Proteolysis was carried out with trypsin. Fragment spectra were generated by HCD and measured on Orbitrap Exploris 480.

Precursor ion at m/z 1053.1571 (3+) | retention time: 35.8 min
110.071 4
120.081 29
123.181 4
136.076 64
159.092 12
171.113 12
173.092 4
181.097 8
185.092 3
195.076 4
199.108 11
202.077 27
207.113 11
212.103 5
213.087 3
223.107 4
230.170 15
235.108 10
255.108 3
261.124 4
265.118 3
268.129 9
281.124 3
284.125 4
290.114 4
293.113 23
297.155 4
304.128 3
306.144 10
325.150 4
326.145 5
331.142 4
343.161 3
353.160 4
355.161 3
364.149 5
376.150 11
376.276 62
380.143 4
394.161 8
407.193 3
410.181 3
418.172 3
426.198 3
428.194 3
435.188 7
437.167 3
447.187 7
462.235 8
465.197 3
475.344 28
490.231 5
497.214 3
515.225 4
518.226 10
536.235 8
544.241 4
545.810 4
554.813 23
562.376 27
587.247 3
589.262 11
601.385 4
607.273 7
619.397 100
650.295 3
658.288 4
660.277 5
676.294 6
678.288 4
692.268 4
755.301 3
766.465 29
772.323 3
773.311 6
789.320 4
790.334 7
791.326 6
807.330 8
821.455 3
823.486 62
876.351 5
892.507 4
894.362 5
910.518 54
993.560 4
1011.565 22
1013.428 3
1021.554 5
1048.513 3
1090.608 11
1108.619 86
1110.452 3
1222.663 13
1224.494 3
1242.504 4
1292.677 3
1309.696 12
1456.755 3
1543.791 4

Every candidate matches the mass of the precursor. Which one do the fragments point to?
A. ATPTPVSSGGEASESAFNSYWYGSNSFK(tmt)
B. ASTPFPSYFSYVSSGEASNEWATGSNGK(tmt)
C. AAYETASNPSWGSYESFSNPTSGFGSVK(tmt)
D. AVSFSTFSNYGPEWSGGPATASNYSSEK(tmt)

Choice C (AAYETASNPSWGSYESFSNPTSGFGSVK(tmt)). Counting the matched b and y ions gives 2 for A, 1 for B, 18 for C and 2 for D.

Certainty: firm, 99%
Explained peaks: y1 = 376.276, y2 = 475.344, y3 = 562.376, y4 = 619.397, y5 = 766.465, y6 = 823.486, y7 = 910.518, y8 = 1011.565, y9 = 1108.619, y9(2+) = 554.813, y10 = 1222.663, y11 = 1309.696, y12 = 1456.755, y13 = 1543.791, b3 = 306.144, b4 = 435.188, b5 = 536.235, b6 = 607.273, y4-H2O = 601.385, y7-H2O = 892.507, y8-H2O = 993.560, y9-H2O = 1090.608, y9-H2O(2+) = 545.810, y11-NH3 = 1292.677, b5-H2O = 518.226, b6-H2O = 589.262, b7-H2O = 676.294, b8-H2O = 790.334, b8-NH3 = 791.326, a4 = 407.193, internal PT-CO = 171.113, internal TA = 173.092, internal PT-H2O = 181.097, internal PS = 185.092, internal PT = 199.108, internal AY-CO = 207.113, internal NP = 212.103, internal AY = 235.108, internal YE-CO = 265.118, internal YE = 293.113, internal SWG = 331.142, internal PTSG = 343.161, internal AYE = 364.149, internal YET-H2O = 376.150, internal SYE = 380.143, internal YET = 394.161, internal SWGS = 418.172, internal PSWG = 428.194, internal GSYE = 437.167, internal AYET = 465.197, internal PTSGF = 490.231, internal PSWGS = 515.225, internal PSWGSY = 678.288, imm. F = 120.081, imm. Y = 136.076, imm. W = 159.092, cleaved tag = 230.170